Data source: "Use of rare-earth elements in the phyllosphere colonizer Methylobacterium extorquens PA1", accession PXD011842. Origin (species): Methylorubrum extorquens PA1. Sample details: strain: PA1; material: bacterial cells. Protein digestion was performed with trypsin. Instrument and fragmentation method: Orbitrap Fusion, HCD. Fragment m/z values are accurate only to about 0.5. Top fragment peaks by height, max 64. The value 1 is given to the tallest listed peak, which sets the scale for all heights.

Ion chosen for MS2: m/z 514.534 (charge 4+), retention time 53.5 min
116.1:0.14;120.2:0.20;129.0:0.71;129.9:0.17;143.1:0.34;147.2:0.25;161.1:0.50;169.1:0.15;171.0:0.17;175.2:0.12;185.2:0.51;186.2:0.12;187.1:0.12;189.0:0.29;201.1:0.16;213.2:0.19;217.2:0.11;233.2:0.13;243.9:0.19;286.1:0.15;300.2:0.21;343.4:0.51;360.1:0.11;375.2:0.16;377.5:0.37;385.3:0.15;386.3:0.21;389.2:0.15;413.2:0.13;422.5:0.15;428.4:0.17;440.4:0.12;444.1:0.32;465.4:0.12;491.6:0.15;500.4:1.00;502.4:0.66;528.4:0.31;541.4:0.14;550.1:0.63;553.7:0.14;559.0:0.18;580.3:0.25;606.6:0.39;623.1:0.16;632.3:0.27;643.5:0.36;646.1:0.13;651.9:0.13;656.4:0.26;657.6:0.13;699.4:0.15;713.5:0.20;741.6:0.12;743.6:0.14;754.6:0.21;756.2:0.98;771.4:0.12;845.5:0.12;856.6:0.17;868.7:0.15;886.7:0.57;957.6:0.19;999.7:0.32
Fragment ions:
m/z 500.4: y9 2+
m/z 756.2: y14 2+
m/z 550.1: y10 2+
m/z 886.7: y8
m/z 343.4: y3
m/z 161.1: a2
m/z 606.6: y11 2+
m/z 643.5: y6
m/z 444.1: y8 2+
m/z 999.7: y9
m/z 528.4: y5
m/z 147.2: y1
m/z 754.6: y7-NH3
m/z 713.5: b7
m/z 957.6: b9
m/z 771.4: y7
Top hit: TSDLKPAMLVLDQDGKPVK, probability 0.99
Monoisotopic mass: 2054.1082 Da
Protein match: DNA-directed RNA polymerase subunit beta' (rpoC, A9W8N9)
Residues: 1074-1092
Taxon: Methylorubrum extorquens
Residues whose order the peaks leave open: T1-K5, P6-A7, G15-K16, P17-V18